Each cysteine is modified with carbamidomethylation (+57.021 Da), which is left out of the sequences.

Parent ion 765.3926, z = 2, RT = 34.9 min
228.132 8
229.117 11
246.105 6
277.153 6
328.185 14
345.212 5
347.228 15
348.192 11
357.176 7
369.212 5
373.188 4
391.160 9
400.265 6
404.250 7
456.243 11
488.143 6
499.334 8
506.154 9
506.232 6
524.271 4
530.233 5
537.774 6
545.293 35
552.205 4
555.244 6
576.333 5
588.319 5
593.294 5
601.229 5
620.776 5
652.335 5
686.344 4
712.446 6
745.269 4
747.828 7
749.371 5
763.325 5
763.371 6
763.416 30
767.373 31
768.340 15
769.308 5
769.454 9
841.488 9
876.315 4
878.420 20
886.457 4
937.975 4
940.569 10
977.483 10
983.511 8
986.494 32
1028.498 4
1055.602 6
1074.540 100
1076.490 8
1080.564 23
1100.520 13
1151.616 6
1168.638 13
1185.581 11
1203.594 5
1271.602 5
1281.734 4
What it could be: {"DIVQPVLGSNESSGK": "90%"}
Mods: none | Monoisotopic mass: 1528.7733 Da | Error: -1.7 ppm | Bond coverage: 5 of 14 | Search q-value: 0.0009 | Observed mass: 1528.771 Da | Residues the ladder does not order: D1-I2, L7-K15
Ions assigned: 878.420 y9 | 977.483 y10 | 1074.540 y11 | 537.774 y11 2+ | 229.117 b2 | 328.185 b3 | 456.243 b4 | 1185.581 y12-NH3 | 593.294 y12-NH3 2+

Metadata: The sample analysed here came from Arabidopsis thaliana. Protease: trypsin. Measurements were performed with maXis as the instrument.